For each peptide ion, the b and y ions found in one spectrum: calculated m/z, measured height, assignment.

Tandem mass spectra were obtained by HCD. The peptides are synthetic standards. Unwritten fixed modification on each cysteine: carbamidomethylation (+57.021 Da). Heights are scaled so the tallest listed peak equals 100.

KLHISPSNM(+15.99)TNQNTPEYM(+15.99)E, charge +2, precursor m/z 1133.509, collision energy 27
295.096 [11] (y2)
379.245 [7] (b3)
458.159 [17] (y3)
492.329 [17] (b4)
579.361 [21] (b5)
684.255 [100] (y5)
785.302 [13] (y6)
791.886 [10] (b14(2+))
904.933 [16] (b16(2+))
986.465 [22] (b17(2+))
1059.983 [20] (b18(2+))
1239.615 [5] (b11)
1582.764 [7] (b14)

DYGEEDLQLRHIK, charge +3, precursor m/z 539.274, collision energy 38
147.113 [58] (y1)
260.197 [30] (y2)
279.098 [34] (b2)
336.119 [4] (b3)
397.256 [19] (y3)
397.753 [5] (y6(2+))
454.295 [39] (y7(2+))
511.809 [16] (y8(2+))
553.357 [27] (y4)
576.330 [38] (y9(2+))
640.852 [15] (y10(2+))
666.441 [47] (y5)
669.362 [100] (y11(2+))
794.500 [53] (y6)
907.584 [29] (y7)
1022.611 [31] (y8)
1151.653 [15] (y9)

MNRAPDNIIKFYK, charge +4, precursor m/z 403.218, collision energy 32
147.113 [100] (y1)
201.600 [17] (b3(2+))
310.176 [59] (y2)
343.158 [4] (b6(2+))
349.715 [10] (y5(2+))
379.882 [4] (y9(3+))
402.192 [24] (b3)
457.245 [69] (y3)
473.229 [6] (b4)
493.609 [7] (y12(3+))
569.319 [6] (y9(2+))
585.340 [75] (y4)
698.424 [64] (y5)
799.352 [22] (b7)
811.508 [7] (y6)

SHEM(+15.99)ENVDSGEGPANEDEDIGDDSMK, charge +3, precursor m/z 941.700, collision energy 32
147.113 [16] (y1)
225.098 [33] (b2)
278.153 [11] (y2)
354.141 [33] (b3)
365.185 [24] (y3)
480.212 [35] (y4)
501.176 [11] (b4)
595.239 [14] (y5)
630.219 [21] (b5)
652.261 [100] (y6)
744.262 [37] (b6)
765.345 [48] (y7)
768.312 [27] (y14(2+))
796.823 [11] (y15(2+))
843.330 [49] (b7)
880.372 [44] (y8)
958.357 [34] (b8)
1009.414 [26] (y9)
1045.389 [12] (b9)
1086.419 [6] (b20(2+))
1102.411 [14] (b10)
1124.441 [51] (y10)
1231.453 [27] (b11)
1235.479 [12] (y23(2+))
1253.484 [26] (y11)
1288.475 [28] (b12)
1367.527 [31] (y12)
1368.530 [17] (y25(2+))
1438.564 [11] (y13)
1456.564 [6] (b14)
1535.617 [8] (y14)
1592.638 [14] (y15)

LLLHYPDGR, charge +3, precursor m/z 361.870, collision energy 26
175.119 [3] (y1)
222.614 [8] (y4(2+))
227.175 [10] (b2)
232.140 [80] (y2)
239.163 [1] (b4(2+))
304.145 [2] (y5(2+))
320.694 [1] (b5(2+))
340.259 [1] (b3)
347.167 [10] (y3)
372.675 [98] (y6(2+))
429.217 [33] (y7(2+))
444.220 [99] (y4)
477.318 [5] (b4)
485.759 [23] (y8(2+))
607.283 [100] (y5)
640.382 [1] (b5)
744.342 [20] (y6)
857.426 [1] (y7)

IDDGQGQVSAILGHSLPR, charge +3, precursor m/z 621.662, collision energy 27
175.119 [5] (y1)
229.118 [36] (b2)
272.172 [10] (y2)
305.177 [5] (y5(2+))
333.688 [4] (y6(2+))
344.145 [12] (b3)
385.256 [5] (y3)
390.230 [8] (y7(2+))
401.167 [6] (b4)
446.772 [6] (y8(2+))
472.288 [13] (y4)
482.290 [5] (y9(2+))
525.806 [23] (y10(2+))
529.225 [7] (b5)
575.341 [30] (y11(2+))
609.347 [8] (y5)
639.370 [10] (y12(2+))
666.368 [29] (y6)
667.881 [100] (y13(2+))
731.910 [12] (y14(2+))
760.421 [43] (y15(2+))
779.452 [23] (y7)
796.407 [2] (b16(2+))
817.934 [85] (y16(2+))
875.448 [76] (y17(2+))
892.536 [12] (y8)
963.573 [7] (y9)
971.443 [5] (b10)
1050.605 [22] (y10)
1084.527 [2] (b11)
1149.674 [8] (y11)
1334.754 [3] (y13)

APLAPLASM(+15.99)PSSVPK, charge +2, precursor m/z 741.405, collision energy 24
147.113 [10] (y1)
169.097 [11] (b2)
244.166 [45] (y2)
282.181 [57] (b3)
353.218 [94] (b4)
565.300 [48] (y11(2+))
600.818 [16] (y12(2+))
614.351 [13] (y6)
705.887 [12] (y14(2+))
848.418 [16] (y8)
868.460 [9] (b9)
919.455 [8] (y9)
1032.539 [6] (y10)
1129.592 [100] (y11)
1200.629 [10] (y12)
1238.645 [16] (b13)